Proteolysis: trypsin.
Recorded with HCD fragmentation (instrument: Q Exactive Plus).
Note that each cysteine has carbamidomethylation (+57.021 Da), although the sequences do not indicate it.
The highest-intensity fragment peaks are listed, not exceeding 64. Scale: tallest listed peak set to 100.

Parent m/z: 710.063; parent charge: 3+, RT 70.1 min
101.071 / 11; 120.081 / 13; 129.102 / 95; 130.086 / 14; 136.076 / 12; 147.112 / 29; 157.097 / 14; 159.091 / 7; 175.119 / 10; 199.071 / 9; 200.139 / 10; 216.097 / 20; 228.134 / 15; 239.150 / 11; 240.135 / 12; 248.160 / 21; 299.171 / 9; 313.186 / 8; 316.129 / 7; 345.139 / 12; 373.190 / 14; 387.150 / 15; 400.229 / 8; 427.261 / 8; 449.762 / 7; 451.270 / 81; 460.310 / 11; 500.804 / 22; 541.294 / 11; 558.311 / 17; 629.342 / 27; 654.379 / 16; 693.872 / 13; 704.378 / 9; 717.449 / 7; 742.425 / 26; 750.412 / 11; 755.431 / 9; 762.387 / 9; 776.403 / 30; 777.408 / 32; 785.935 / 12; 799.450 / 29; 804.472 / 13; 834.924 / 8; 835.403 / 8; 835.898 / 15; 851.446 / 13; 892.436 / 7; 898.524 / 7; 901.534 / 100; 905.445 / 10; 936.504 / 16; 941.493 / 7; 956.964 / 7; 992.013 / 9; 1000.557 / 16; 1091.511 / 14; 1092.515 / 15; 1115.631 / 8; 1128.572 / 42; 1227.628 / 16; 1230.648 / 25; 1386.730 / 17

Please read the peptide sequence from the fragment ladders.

Precursor at m/z 710.063 and 3+, hence neutral mass 2127.167 Da.

We read the y series from the C-terminus, starting from water plus a proton (19.018):
y1 147.112: +128.094 = K
y2 248.160: +101.048 = T
y4 460.310: +212.150 = tentatively L/I + V, order unknown
y6 717.449: +257.139 = tentatively E + K, or R + T, order unknown
y7 804.472: +87.023 = S
y8 901.534: +97.062 = P
y10 1115.631: +214.097 = tentatively D + V, order unknown
y11 1230.648: +115.017 = D
y 1386.730: +156.082 = tentatively R, or G + V, order unknown
From the end of the y ladder to the whole peptide (MH+): 741.44 = a gap, left open

b series, N-terminal end first, starting from the mass of a proton (1.007):
b 427.261: +426.254 = a gap, left open
b 558.311: +131.050 = M
b 629.342: +71.031 = A
b 742.425: +113.083 = L/I
b 799.450: +57.025 = G
b 898.524: +99.074 = V
b 1128.572: +230.048 = maybe D + D
b 1227.628: +99.056 = V

b 1128.572 plus y 1115.631 differs from the neutral mass plus two protons by 115.02 = D

Partial sequence: {426.254}MALGVDDVPS{257.139}{212.150}TK. I and L are not distinguished.

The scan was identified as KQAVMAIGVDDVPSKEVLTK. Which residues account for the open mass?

The gap of 426.254 is KQAV, calculated 426.259.
The gap of 257.139 is KE, calculated 257.138.
The gap of 212.150 is VL, calculated 212.152.
Its calculated mass is 2127.161 Da, and the precursor gives 2127.167.

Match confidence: 99%
Peaks accounted for:
m/z 101.071: imm. Q
m/z 120.081: b2-H2O++
m/z 129.102: y1-H2O+
m/z 130.086: y1-NH3+
m/z 147.112: y1+
m/z 157.097: int. GV
m/z 239.150: b2-H2O+
m/z 240.135: b2-NH3+
m/z 248.160: y2+
m/z 299.171: int. QAV
m/z 313.186: int. PSK
m/z 373.190: int. AVMA
m/z 387.150: int. GVDD
m/z 400.229: b8++
m/z 427.261: b4+
m/z 449.762: b9++
m/z 451.270: y8++
m/z 460.310: y4+
m/z 500.804: y9++
m/z 541.294: int. PSKEV
m/z 558.311: b5+
m/z 629.342: b6+
m/z 654.379: int. PSKEVL
m/z 693.872: y13++
m/z 704.378: parent-NH3+++
m/z 717.449: y6+
m/z 742.425: b7+
m/z 750.412: y14++
m/z 785.935: y15++
m/z 799.450: b8+
m/z 804.472: y7+
m/z 834.924: b16++
m/z 851.446: y16++
m/z 898.524: b9+
m/z 901.534: y8+
m/z 936.504: y18++
m/z 992.013: y19-NH3++
m/z 1000.557: y19++
m/z 1115.631: y10+
m/z 1128.572: b11+
m/z 1227.628: b12+
m/z 1230.648: y11+
m/z 1386.730: y13+